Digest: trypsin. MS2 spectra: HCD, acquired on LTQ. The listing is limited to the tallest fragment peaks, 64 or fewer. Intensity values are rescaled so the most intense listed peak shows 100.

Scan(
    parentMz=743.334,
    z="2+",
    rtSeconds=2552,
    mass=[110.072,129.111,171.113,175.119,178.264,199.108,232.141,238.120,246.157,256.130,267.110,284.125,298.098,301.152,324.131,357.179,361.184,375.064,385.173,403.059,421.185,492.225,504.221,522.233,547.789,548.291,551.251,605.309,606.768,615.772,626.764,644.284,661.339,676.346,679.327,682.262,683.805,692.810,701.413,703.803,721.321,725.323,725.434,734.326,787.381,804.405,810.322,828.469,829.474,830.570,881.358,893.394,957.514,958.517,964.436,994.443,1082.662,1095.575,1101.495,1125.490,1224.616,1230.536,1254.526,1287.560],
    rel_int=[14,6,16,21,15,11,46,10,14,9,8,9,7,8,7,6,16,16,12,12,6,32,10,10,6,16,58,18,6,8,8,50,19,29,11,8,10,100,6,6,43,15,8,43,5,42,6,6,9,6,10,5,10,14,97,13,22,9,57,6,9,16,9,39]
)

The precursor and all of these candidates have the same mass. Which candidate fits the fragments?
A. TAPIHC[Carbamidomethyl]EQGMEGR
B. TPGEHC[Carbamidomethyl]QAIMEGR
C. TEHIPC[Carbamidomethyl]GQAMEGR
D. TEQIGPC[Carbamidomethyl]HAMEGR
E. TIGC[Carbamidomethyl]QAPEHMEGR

Choice B, TPGEHC[Carbamidomethyl]QAIMEGR. The matched b and y ions number 8 for A, 25 for B, 8 for C, 8 for D and 8 for E.

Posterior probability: 0.99
Marked peaks: 110.072 [Imm-H] | 171.113 [a2] | 175.119 [y1] | 199.108 [b2] | 232.141 [y2] | 238.120 [b3-H2O] | 256.130 [b3] | 267.110 [int. EH] | 284.125 [int. PGE] | 298.098 [int. HC[Carbamidomethyl]] | 324.131 [int. GEH] | 357.179 [a4] | 361.184 [y3] | 385.173 [b4] | 421.185 [int. PGEH] | 492.225 [y4] | 504.221 [b5-H2O] | 522.233 [b5] | 551.251 [y9++] | 605.309 [y5] | 606.768 [y10-H2O++] | 615.772 [y10++] | 644.284 [y11++] | 676.346 [y6] | 682.262 [b6] | 683.805 [y12-H2O++] | 692.810 [y12++] | 734.326 [precursor-H2O++] | 787.381 [y7-NH3] | 804.405 [y7] | 810.322 [b7] | 881.358 [b8] | 964.436 [y8] | 994.443 [b9] | 1101.495 [y9] | 1125.490 [b10] | 1230.536 [y10] | 1254.526 [b11] | 1287.560 [y11]